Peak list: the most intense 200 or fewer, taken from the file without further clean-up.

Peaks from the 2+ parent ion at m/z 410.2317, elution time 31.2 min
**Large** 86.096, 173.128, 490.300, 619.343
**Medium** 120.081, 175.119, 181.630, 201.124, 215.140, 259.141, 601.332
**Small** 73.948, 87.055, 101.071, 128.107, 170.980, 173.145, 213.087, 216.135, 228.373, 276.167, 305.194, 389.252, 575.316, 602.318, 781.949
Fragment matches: {"86.096": "immonium L/I", "173.128": "a2", "175.119": "y1", "201.124": "b2", "215.140": "internal TL", "259.141": "y2-NH3", "276.167": "y2", "389.252": "y3", "490.300": "y4", "601.332": "y5-H2O", "602.318": "y5-NH3", "619.343": "y5"}
Hits:
#1 SLETLTR	near certain
Mass error: -1.1 ppm
Explained intensity: 84%
Backbone bonds with an ion: 5 of 6
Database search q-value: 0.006

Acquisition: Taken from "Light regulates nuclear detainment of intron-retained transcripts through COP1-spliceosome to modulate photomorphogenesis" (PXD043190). Species: Arabidopsis thaliana. Sample details: genotype: DCS1 overexpression (YFP tag); treatment: immunoprecipitation bait DCS1 (YFP tag). Protease used: trypsin. Acquisition details: instrument Orbitrap Fusion, fragmentation HCD.